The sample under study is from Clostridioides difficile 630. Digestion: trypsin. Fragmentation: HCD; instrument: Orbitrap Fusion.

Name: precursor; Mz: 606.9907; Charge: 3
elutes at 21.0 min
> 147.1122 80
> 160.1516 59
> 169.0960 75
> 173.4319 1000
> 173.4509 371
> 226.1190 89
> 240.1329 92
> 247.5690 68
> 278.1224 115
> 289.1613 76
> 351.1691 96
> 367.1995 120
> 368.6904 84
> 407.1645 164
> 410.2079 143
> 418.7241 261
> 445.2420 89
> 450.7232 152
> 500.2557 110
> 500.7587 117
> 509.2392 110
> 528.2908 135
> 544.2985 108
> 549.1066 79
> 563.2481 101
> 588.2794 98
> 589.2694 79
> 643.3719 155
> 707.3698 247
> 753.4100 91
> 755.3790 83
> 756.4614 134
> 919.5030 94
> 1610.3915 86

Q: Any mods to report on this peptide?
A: Yes, oxidation on M7 and oxidation on M14.

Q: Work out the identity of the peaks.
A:
y1	147.1122
y3	351.1691
y5	509.2392
y7	707.3698
b4	528.2908
b6	753.4100
b7²⁺	450.7232
b8²⁺	500.2557
y5-CH4SO	445.2420
y8-CH4SO	756.4614
b6-NH3²⁺	368.6904
b8²⁺+i	500.7587

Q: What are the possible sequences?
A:
1) RKENPQM(+15.99)VIVVSAM(+15.99)GK	99%